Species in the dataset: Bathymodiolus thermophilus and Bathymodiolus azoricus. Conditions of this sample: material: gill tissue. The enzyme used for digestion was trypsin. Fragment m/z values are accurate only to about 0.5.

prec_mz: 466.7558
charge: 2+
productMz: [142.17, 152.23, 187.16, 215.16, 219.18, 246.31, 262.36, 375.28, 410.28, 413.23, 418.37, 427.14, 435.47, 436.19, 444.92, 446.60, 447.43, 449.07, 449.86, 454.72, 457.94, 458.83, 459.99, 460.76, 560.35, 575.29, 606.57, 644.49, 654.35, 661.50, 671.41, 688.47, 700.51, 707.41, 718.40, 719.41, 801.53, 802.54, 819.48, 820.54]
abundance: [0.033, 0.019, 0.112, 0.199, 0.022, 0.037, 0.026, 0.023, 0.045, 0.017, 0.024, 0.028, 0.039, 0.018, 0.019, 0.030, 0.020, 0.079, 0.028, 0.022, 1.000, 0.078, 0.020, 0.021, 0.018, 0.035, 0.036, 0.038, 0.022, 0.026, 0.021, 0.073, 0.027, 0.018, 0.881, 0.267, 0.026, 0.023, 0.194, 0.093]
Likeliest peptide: ITGTNAIDK (almost certain)
Chemical formula: C39H69N11O15 | Precursor mass error: -0.4 ppm | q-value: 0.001
Annotated peaks: 187.16 = a2, 215.16 = b2, 262.36 = y2, 375.28 = y3, 410.28 = y8++, 457.94 = p-H2O++, 644.49 = y6-NH3, 654.35 = b7-NH3, 661.50 = y6, 671.41 = b7, 700.51 = y7-H2O, 718.40 = y7, 719.41 = y7 iso1, 801.53 = y8-H2O, 819.48 = y8, 820.54 = y8 iso1